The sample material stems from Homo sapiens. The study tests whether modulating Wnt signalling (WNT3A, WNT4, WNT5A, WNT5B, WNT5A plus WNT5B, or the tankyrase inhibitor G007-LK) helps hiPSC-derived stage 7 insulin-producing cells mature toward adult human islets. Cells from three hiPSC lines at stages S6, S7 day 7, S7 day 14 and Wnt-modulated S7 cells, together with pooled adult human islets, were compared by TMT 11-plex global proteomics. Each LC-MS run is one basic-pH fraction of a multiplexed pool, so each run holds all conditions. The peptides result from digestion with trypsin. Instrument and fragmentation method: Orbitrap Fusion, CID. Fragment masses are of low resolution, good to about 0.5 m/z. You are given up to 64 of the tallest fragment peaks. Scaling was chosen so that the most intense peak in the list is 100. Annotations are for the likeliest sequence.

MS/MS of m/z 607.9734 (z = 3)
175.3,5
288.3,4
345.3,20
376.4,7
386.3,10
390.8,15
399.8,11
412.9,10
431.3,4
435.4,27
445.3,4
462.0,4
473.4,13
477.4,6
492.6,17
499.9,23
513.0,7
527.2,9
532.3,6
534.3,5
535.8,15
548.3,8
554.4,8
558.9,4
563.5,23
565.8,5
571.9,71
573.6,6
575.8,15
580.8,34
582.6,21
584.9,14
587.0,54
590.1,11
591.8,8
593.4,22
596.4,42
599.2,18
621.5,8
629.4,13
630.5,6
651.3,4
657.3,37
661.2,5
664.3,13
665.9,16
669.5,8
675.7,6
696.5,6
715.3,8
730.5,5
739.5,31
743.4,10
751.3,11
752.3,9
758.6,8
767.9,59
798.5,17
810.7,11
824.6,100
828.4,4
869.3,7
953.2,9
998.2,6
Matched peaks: y7 or b14^2 = 824.6, b13^2 = 767.9, b12^2 = 739.5, b7^2 = 435.4, b8^2 = 499.9, y5 = 563.5, b4 = 582.6, y3 = 345.3, b6 = 798.5, y4 = 492.6, b11^2 = 665.9, y6 = 664.3, b2 = 386.3, y7^2 = 412.9, b5 = 669.5, y9^2 = 513.0, y8^2 = 477.4, y1 = 175.3, y2 = 288.3
Ranking:
1) (+229.16)-GVPVSEAEC(+57.02)TAM(+15.99)GLR, very high
Calculated mass: 1820.8964 Da; Error: +1.1 ppm; Explained intensity: 42%; Backbone bonds with an ion: 12 of 14; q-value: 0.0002; Residues whose order the peaks leave open: G1-V2, P3-V4